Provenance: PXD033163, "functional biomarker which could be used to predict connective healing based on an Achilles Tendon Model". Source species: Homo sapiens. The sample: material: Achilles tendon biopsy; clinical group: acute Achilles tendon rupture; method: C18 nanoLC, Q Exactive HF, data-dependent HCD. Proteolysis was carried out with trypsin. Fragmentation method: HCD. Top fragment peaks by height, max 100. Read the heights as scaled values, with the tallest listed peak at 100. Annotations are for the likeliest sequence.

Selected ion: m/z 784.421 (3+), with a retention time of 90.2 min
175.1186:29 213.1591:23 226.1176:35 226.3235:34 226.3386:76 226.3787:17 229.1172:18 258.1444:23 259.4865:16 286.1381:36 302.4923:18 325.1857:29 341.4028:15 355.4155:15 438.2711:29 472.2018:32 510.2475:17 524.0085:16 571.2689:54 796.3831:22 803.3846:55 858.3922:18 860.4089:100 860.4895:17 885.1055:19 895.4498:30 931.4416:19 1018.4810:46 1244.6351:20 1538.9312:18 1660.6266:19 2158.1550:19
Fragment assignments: 175.1186 is y1, 213.1591 is VL internal, 226.1176 is PQ internal, 258.1444 is a2, 286.1381 is b2, 325.1857 is VPQ internal, 438.2711 is PQVL internal, 472.2018 is b4, 571.2689 is b5, 796.3831 is b7, 803.3846 is y7, 860.4089 is y8, 895.4498 is b8, 931.4416 is y9, 1018.4810 is y10, 1244.6351 is y12
Proposed sequence: [+57.0215]-VEEGVPQVLVLISAGPSSDEIR [0.65]
Observed mass: 2350.241 Da